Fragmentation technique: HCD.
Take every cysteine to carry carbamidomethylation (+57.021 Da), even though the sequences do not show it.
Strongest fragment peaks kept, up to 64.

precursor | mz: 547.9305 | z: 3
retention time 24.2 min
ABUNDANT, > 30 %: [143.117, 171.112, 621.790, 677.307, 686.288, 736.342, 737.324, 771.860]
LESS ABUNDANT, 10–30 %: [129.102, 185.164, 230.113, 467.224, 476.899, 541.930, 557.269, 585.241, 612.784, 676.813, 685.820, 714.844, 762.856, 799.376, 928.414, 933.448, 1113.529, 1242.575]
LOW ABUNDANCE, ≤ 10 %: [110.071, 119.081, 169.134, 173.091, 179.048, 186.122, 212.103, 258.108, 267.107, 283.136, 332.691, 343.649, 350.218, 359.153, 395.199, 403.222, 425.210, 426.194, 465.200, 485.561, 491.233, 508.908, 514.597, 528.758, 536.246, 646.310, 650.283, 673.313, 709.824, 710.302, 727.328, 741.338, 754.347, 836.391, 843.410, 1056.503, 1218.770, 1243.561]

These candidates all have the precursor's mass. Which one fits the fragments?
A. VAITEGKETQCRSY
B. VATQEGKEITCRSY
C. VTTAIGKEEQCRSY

B. Matched b and y ions: 6 for A, 17 for B and 3 for C.

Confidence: 90%
Assignments: y12(2+) = 736.342, y13(2+) = 771.860, y5 = 686.288, a2 = 143.117, b2 = 171.112, y10(2+) = 621.790, y11-NH3(2+) = 677.307, y7 = 928.414, y6 = 799.376, y13-H2O(2+) = 762.856, y11(2+) = 685.820, y9 = 1113.529, y10 = 1242.575, int. TQ = 230.113, y4 = 585.241, y9(2+) = 557.269, y10-H2O(2+) = 612.784, y11-H2O(2+) = 676.813, prec-H2O(3+) = 541.930, y8 = 1056.503, b8 = 843.410, y8(2+) = 528.758, y5(2+) = 343.649, y12(3+) = 491.233, int. TQE = 359.153, int. GK = 186.122, int. QE = 258.108, y3 = 425.210, int. AT = 173.091, int. TQ-H2O = 212.103